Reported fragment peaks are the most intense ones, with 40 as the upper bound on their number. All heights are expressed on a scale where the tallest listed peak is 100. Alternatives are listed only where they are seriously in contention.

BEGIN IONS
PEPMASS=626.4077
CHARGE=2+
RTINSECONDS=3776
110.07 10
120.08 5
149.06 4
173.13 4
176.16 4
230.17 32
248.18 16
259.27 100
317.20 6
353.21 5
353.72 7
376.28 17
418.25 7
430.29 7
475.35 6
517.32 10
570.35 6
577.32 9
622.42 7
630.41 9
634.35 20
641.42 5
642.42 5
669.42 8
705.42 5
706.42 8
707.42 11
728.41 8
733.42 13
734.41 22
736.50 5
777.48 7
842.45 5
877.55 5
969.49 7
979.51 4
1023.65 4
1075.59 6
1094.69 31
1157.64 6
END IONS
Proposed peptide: [TMT6plex]-STVLFVK[TMT6plex] (firm)
Chemical formula: C54[13C]8H104N10[15N]2O14
Precursor mass error: +0.4 ppm
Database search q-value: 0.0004
Protein: FMN-dependent NADH:quinone oxidoreductase 1 (azoR1, O35022)
Residues: 2-8
Species: Bacillus subtilis
Precursor neutral mass: 1250.801 Da
Residues whose order the peaks leave open: none
Annotation:
cleaved tag 230.17
y1 376.28
b3 517.32
b4 630.41
y3 622.42
b2 418.25
b5 777.48
y2 475.35
b1 317.20
imm(F) 120.08

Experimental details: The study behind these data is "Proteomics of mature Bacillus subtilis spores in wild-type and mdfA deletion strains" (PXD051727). The sample analysed here came from Bacillus subtilis PY79. The sample: strain: PY79; material: mature spores; extract: high pH reversed-phase peptide fraction; fraction: 7. Proteins were subjected to digestion with trypsin. Instrument | Orbitrap Fusion.